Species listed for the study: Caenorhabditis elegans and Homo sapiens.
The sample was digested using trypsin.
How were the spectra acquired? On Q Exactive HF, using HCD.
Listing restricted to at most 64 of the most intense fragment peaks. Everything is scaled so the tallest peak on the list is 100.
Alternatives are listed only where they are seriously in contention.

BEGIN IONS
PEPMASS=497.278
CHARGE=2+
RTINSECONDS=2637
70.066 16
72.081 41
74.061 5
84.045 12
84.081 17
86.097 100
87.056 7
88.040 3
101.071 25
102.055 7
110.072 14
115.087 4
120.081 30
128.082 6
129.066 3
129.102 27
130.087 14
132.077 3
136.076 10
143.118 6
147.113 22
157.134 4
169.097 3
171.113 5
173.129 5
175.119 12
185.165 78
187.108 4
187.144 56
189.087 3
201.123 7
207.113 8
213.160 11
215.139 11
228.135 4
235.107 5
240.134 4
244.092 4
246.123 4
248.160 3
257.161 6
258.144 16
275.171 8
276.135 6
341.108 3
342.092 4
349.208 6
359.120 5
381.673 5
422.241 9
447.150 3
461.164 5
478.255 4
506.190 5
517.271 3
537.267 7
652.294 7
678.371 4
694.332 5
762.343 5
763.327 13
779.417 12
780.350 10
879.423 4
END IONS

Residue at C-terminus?
Lysine, written K.

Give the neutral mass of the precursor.
992.541 Da, i.e. (m/z − 1.00728) × 2.

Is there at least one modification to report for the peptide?
No, none.

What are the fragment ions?
147.113 is y1 | 248.160 is y2 | 349.208 is y3 | 478.255 is y4 | 678.371 is y6 | 779.417 is y7 | 215.139 is b2 | 129.102 is y1-H2O | 130.087 is y1-NH3 | 74.061 is a1 | 187.144 is a2 | 84.045 is imm. E-H2O | 84.081 is imm. K-NH3 | 86.097 is imm. L/I | 102.055 is imm. E

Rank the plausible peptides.
TLTSIETTK, probability 0.99

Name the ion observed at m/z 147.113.
The ion y1 accounts for m/z 147.113: the last residue (K), charge 1+.